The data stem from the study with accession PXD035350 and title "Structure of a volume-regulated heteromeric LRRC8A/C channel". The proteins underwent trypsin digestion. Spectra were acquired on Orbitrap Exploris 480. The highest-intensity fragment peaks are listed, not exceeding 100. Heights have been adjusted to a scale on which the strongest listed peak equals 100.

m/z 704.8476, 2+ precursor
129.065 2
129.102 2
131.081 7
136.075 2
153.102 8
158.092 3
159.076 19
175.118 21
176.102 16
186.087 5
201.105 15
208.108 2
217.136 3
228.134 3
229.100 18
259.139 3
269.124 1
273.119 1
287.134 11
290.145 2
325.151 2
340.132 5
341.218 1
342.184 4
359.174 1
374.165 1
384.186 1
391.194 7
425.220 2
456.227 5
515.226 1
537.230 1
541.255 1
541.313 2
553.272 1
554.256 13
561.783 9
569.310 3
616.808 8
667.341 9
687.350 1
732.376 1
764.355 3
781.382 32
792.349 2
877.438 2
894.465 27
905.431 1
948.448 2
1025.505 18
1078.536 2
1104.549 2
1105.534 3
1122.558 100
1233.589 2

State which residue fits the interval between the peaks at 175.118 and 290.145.
The spacing of 115.027 matches aspartate (D), whose residue mass is 115.027.

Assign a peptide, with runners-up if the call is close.
1. TGQPMINLYTDR, 99%

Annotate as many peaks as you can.
y1 (175.12), y2 (290.15), y3 (391.19), y4 (554.26), y5 (667.34), y6 (781.38), y7 (894.47), y8 (1025.51), y9 (1122.56), y9^2 (561.78), b2 (159.08), b3 (287.13), b4 (384.19), b5 (515.23), y1-17 (158.09), y2-17 (273.12), y3-17 (374.17), y4-17 (537.23), y6-17 (764.36), y7-17 (877.44), y9-18 (1104.55), y9-17 (1105.53), y9-17^2 (553.27), y10-17 (1233.59), y10-18^2 (616.81), b3-18 (269.12), a2 (131.08), a3 (259.14), int(GQ) (186.09), int(PM-28) (201.11), int(IN) (228.13), int(PM) (229.10), int(INL) (341.22), int(PMI) (342.18), int(MIN) (359.17), int(PMIN) (456.23), int(PMINL) (569.31), int(PMINLY) (732.38), immonium Y (136.08)

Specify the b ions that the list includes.
b2, b3, b4 and b5.

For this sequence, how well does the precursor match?
Calculated m/z: 704.8481; error: -0.7 ppm.